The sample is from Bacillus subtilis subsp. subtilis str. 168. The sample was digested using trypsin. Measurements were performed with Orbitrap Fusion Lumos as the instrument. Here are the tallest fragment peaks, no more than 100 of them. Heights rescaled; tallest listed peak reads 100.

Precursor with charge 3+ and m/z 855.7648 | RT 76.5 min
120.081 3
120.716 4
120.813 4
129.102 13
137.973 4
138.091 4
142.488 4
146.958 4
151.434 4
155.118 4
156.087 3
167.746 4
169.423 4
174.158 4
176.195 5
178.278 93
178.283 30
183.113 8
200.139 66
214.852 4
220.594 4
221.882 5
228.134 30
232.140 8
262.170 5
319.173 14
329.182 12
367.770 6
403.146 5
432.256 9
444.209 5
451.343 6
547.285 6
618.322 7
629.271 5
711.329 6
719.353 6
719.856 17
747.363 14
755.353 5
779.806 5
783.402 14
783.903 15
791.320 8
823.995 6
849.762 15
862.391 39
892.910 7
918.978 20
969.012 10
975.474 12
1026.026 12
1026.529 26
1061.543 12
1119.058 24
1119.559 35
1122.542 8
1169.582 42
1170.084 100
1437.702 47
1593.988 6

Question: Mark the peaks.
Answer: 232.140 y2 | 319.173 y3 | 432.256 y4 | 547.285 y5 | 618.322 y6 | 747.363 y7 | 862.391 y8 | 975.474 y9 | 1122.542 y10 | 1437.702 y13 | 719.353 y13^2 | 783.402 y14^2 | 918.978 y17^2 | 1026.026 y19^2 | 1061.543 y20^2 | 1119.058 y21^2 | 1169.582 y22^2 | 228.134 b2 | 329.182 b3 | 444.209 b4 | 711.329 b7-H2O | 200.139 a2 | 849.762 precursor-H2O^3 | 403.146 int. TDAD | 120.081 imm F | 783.903 y14^2+i | 1026.529 y19^2+i | 1119.559 y21^2+i | 1170.084 y22^2+i

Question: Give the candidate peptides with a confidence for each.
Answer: NLTDADVSALKPFAFIDEADISGR (high, 99%)

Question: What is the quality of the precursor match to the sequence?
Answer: The deviation from the calculated m/z of 855.7659 is -1.3 ppm.

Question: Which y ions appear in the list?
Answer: y2, y3, y4, y5, y6, y7, y8, y9, y10, y13, y14, y17, y19, y20, y21 and y22.